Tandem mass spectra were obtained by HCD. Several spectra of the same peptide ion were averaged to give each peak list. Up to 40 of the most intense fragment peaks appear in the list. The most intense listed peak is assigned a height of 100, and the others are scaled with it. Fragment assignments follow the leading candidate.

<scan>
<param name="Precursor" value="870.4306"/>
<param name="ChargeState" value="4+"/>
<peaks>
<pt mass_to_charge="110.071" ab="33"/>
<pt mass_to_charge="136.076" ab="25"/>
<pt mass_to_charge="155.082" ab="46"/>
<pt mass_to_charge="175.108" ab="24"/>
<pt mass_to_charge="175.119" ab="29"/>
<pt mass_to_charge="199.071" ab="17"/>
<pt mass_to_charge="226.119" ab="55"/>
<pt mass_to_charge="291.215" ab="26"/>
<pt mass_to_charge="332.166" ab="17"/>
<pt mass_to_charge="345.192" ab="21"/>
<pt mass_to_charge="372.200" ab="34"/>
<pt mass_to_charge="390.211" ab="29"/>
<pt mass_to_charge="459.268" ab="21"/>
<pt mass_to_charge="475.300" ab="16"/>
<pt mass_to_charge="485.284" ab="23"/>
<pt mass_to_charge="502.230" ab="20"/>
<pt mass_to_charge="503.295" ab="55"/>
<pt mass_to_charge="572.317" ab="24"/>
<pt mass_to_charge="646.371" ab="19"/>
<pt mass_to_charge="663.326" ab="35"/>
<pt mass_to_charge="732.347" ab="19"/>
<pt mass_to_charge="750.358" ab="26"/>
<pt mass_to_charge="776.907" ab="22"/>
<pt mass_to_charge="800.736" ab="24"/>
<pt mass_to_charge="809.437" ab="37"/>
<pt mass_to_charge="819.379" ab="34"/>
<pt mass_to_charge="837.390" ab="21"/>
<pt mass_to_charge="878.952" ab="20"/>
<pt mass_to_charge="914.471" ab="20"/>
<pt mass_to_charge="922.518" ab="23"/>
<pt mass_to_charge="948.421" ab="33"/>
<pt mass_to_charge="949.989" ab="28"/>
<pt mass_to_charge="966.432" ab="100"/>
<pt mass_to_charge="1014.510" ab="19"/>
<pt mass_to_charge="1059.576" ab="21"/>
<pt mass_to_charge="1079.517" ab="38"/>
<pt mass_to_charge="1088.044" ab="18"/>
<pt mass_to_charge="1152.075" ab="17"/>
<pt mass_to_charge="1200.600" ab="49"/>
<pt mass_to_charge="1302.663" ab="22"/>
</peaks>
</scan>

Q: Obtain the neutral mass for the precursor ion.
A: Take the m/z, subtract 1.00728, multiply what remains by 4, and you get 3477.693 Da.

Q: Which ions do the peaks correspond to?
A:
m/z 966.432: b8
m/z 503.295: b4
m/z 226.119: internal-PGA
m/z 1200.600: y21²⁺
m/z 155.082: internal-PG
m/z 1079.517: b9
m/z 809.437: y6
m/z 663.326: b5
m/z 819.379: b7-H2O
m/z 372.200: b3-H2O
m/z 948.421: b8-H2O
m/z 110.071: immonium H
m/z 175.119: y1
m/z 390.211: b3
m/z 949.989: y16²⁺
m/z 750.358: b6
m/z 136.076: immonium Y
m/z 800.736: y21³⁺
m/z 922.518: y7
m/z 485.284: b4-H2O
m/z 1302.663: y10
m/z 776.907: y12²⁺
m/z 837.390: b7
m/z 1059.576: y8
m/z 502.230: internal-PGAFE
m/z 878.952: y14²⁺
m/z 914.471: y15²⁺
m/z 1014.510: y17²⁺
m/z 732.347: b6-H2O
m/z 646.371: y5
m/z 1088.044: y18²⁺
m/z 1152.075: y20²⁺
m/z 475.300: a4

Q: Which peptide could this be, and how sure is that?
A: [iTRAQ4plex]-SGTIC[Carbamidomethyl]SSELPGAFEAAGFHLNEHLYNMIIR (almost certain)

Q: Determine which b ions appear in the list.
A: b3, b4, b5, b6, b7, b8 and b9.

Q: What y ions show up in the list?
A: y1, y5, y6, y7, y8, y10, y12, y14, y15, y16, y17, y18, y20 and y21.